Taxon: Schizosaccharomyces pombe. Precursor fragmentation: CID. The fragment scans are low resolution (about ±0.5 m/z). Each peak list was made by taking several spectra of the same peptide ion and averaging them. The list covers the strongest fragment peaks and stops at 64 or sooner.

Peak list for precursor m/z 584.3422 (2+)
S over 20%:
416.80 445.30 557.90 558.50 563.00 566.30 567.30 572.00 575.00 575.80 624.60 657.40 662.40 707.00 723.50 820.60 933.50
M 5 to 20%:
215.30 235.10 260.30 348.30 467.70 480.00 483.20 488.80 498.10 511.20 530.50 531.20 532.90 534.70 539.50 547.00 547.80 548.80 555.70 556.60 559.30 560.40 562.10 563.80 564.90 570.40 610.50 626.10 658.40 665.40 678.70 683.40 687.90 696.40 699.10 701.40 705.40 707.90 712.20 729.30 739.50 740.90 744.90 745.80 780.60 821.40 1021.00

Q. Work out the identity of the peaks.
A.
| m/z | ion |
|---|---|
| 260.30 | y2 |
| 445.30 | y4 |
| 558.50 | y5 |
| 657.40 | y6 |
| 820.60 | y7 |
| 933.50 | y8 |
| 235.10 | b2 |
| 348.30 | b3 |
| 511.20 | b4 |
| 610.50 | b5 |
| 723.50 | b6 |
| 780.60 | b7 |
| 705.40 | b6-H2O |
| 483.20 | a4 |
| 575.00 | precursor-H2O^2 |
| 658.40 | y6 M+1 |
| 821.40 | y7 M+1 |

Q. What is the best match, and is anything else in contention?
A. FSLYVLGQIK
Conf.: high, 99%
Lower-ranked matches: none in contention

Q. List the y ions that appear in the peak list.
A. y2, y4, y5, y6, y7 and y8.

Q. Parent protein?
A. Uncharacterized oxidoreductase C16H5.14c (SPBC16H5.14c, Q1MTR7), residues 205 to 214.

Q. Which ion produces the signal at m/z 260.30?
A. m/z 260.30 represents y2, namely the last 2 residues (IK), charge 1+.